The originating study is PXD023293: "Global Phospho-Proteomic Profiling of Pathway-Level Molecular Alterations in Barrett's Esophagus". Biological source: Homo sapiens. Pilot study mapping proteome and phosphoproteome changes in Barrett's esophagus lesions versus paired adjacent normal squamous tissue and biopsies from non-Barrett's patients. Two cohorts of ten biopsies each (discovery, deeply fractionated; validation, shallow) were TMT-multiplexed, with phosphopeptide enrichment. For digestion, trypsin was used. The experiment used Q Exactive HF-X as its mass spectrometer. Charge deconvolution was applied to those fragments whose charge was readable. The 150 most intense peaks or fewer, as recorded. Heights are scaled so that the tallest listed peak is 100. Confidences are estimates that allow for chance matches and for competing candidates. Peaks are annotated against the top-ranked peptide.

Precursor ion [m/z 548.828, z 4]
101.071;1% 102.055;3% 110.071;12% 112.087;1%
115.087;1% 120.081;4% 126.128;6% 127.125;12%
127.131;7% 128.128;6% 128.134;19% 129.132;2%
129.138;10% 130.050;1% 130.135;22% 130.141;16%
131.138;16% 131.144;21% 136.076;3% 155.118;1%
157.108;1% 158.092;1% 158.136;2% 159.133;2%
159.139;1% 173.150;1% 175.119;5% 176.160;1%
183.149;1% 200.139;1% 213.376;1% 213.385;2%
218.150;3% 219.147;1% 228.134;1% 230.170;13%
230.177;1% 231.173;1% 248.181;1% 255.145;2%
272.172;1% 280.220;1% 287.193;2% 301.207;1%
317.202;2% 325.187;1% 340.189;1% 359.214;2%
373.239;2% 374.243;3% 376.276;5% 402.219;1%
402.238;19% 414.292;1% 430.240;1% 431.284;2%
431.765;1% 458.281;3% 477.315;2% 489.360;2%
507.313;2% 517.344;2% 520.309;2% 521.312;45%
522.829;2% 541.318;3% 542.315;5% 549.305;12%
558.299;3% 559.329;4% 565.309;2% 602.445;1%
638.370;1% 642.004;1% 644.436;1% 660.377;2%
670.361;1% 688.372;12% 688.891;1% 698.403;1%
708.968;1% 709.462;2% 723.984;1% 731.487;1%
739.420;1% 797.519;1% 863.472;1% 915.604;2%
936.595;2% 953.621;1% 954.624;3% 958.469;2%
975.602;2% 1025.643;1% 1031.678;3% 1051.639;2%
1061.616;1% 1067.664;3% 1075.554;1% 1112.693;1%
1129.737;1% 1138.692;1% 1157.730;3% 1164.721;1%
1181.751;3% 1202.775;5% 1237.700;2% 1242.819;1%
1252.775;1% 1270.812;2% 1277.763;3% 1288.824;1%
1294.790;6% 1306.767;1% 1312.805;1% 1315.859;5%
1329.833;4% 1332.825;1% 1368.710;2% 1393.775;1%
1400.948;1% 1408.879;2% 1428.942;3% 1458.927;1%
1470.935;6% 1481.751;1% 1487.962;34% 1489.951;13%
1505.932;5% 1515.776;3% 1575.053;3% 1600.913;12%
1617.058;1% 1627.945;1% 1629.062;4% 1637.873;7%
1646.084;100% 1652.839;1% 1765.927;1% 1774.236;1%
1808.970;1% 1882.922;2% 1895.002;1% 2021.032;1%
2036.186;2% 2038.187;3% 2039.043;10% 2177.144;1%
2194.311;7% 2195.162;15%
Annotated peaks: 175.119 y1 | 272.172 y2 | 953.621 y6 | 477.315 y6²⁺ | 1067.664 y7 | 1294.790 y9 | 359.214 b1 | 458.281 b2 | 559.329 b3 | 688.372 b4 | 157.108 y1-H2O | 158.092 y1-NH3 | 255.145 y2-NH3 | 936.595 y6-NH3 | 1277.763 y9-NH3 | 541.318 b3-H2O | 670.361 b4-H2O | 660.377 a4 | 102.055 E immonium | 112.087 R-NH3 immonium | 230.170 tag ion | 126.128 reporter ion | 127.125 reporter ion | 127.131 reporter ion | 128.128 reporter ion | 128.134 reporter ion | 129.132 reporter ion | 129.138 reporter ion | 130.135 reporter ion | 130.141 reporter ion | 131.138 reporter ion | 131.144 reporter ion | 231.173 tag ion 13C
Top hit: [TMT6plex]-EVTEPLNLNPAK[TMT6plex]RPR
Conf.: 90%
Not ruled out: none
Mods: a TMT 6/10/11-plex tag on the N-terminus and a TMT 6/10/11-plex tag on K12
Formula: C91[13C]8H168N26[15N]2O27
Calculated monoisotopic mass: 2191.2843 Da
Share of listed intensity explained: 31%
Bond coverage: 9 of 14
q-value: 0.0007
Observed mass: 2191.283 Da
Order not fixed by the main ion series: P5-L6, N7-L8, P10-R13